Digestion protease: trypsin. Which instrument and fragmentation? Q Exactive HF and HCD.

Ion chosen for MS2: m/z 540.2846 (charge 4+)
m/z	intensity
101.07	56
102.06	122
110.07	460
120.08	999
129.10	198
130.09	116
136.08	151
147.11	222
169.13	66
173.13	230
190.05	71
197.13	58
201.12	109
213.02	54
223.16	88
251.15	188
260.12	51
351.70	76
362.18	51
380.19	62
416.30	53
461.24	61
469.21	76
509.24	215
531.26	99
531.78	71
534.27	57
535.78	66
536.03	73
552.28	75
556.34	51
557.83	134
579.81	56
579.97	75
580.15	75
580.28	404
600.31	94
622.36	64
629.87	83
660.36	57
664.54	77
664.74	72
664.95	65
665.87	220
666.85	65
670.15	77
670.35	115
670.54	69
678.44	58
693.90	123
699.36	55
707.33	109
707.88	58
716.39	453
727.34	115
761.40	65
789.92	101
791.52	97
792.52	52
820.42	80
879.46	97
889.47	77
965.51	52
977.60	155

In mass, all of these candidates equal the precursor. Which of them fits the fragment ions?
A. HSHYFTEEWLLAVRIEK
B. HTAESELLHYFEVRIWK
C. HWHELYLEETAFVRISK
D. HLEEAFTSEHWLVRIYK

Answer: D
Ion types: b and y; matched: 1 for A, 1 for B, 1 for C and 14 for D.

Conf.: 0.99
Ion assignments:
imm F	120.08
imm H	110.07
y11++	716.39
b5+	580.28
y1+	147.11
y10++	665.87
b4+	509.24
y1-H2O+	129.10
b2+	251.15
y7+	977.60
imm Y	136.08
y8++	557.83
imm E	102.06
y1-NH3+	130.09
b6+	727.34
y12++	789.92
y6+	791.52
a2+	223.16
a5+	552.28
parent-NH3++++	536.03
parent-H2O++++	535.78
y9++	622.36
b3+	380.19
y5+	678.44
y11-NH3++	707.88
b3-H2O+	362.18